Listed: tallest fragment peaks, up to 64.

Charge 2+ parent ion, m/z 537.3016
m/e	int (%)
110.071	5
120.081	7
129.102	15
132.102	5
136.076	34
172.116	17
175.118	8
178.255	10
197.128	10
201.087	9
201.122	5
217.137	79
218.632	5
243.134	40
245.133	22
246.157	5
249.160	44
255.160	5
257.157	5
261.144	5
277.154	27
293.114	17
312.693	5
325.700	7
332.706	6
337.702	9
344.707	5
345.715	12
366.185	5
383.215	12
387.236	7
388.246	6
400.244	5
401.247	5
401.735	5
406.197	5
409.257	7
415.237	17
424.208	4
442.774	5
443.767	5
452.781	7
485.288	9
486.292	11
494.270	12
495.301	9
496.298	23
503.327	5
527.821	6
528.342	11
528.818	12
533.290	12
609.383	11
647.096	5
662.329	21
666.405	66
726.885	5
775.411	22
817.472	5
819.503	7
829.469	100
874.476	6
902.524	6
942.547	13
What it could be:
1. MLYGLIHAR (prob. 0.99)
Modified residues: none | Elemental formula: C49H80N14O11S | Theoretical neutral mass: 1072.5852 Da | Explained intensity: 53% | Measured neutral mass: 1072.589 Da | Order taken from the database: none
Ion assignments:
ion	m/z
imm(H)	110.071
imm(Y)	136.076
y1	175.118
a2	217.137
b2	245.133
y2	246.157
int LY-28	249.160
int LY	277.154
y3-17	366.185
y3	383.215
y7^2	415.237
y4	496.298
y5	609.383
y6	666.405
y7	829.469
y8	942.547

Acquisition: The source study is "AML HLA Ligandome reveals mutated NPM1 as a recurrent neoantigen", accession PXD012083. The sample comes from Homo sapiens. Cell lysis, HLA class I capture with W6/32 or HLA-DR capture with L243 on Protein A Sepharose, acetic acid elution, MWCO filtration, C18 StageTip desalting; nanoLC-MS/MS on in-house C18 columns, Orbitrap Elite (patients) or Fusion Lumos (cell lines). Sample details: clinical group: acute myeloid leukemia; extract: HLA-bound peptides (immunoprecipitation). Digestion: none; peptides measured without protease treatment. The peptide ions were fragmented by HCD.